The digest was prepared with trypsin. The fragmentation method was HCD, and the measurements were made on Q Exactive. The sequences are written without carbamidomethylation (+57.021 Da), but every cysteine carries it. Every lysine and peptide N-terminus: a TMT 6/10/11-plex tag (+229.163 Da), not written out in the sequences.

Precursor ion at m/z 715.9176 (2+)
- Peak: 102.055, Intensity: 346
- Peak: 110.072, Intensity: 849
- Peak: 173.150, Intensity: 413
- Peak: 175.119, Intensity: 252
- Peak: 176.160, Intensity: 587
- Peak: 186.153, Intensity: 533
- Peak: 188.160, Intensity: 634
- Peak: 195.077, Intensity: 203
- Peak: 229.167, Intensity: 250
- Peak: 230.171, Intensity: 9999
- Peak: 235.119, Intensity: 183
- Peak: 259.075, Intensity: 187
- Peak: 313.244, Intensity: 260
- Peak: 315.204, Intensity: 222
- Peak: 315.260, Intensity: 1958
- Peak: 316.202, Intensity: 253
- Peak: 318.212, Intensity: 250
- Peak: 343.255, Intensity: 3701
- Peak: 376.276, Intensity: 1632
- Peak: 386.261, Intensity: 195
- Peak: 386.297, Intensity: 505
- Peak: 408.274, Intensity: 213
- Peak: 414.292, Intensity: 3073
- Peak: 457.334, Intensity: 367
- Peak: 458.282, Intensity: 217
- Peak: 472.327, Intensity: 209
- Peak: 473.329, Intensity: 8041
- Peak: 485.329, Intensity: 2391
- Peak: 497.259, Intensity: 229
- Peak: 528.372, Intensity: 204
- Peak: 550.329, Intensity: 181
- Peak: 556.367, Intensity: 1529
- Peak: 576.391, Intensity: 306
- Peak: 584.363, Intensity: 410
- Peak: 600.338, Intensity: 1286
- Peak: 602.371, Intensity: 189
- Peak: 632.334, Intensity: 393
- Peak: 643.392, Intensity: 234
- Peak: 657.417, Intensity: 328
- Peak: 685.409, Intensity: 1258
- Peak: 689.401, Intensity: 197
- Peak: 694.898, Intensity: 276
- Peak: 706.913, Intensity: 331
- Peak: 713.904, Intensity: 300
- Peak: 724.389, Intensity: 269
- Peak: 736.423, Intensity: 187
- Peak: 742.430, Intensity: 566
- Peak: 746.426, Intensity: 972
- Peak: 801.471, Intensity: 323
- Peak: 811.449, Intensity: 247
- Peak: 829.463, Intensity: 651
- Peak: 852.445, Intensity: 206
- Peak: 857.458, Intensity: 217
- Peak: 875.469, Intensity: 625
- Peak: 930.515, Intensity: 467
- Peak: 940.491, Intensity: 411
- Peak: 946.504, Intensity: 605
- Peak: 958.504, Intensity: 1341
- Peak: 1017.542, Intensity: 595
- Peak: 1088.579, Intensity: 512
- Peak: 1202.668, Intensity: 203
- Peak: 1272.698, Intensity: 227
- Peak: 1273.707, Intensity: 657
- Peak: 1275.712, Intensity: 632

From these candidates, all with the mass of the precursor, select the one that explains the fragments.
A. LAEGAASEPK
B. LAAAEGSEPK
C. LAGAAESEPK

Option B. The matched b and y ions number 11 for A, 17 for B and 11 for C.

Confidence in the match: confident, 99%
Fragment matches: y(1)+ +K 376.276, y(2)+ +P 473.329, y(3)+ +E 602.371, y(4)+ +S 689.401, y(5)+ +G 746.426, y(6)+ +E 875.469, y(7)+ +A 946.504, y(8)+ +A 1017.542, y(9)+ +A 1088.579, b(1)+ +L 343.255, b(2)+ +A 414.292, b(3)+ +A 485.329, b(4)+ +A 556.367, b(5)+ +E 685.409, b(6)+ +G 742.430, b(7)+ +S 829.463, b(8)+ +E 958.504, y(3)-H2O+ 584.363, y(6)-H2O+ 857.458, b(7)-H2O+ 811.449, b(8)-H2O+ 940.491, a(1)+ 315.260, a(2)+ 386.297, a(3)+ 457.334, a(4)+ 528.372, a(5)+ 657.417, a(7)+ 801.471, a(8)+ 930.515, parent-H2O++ 706.913, immonium E 102.055, whole tag 230.171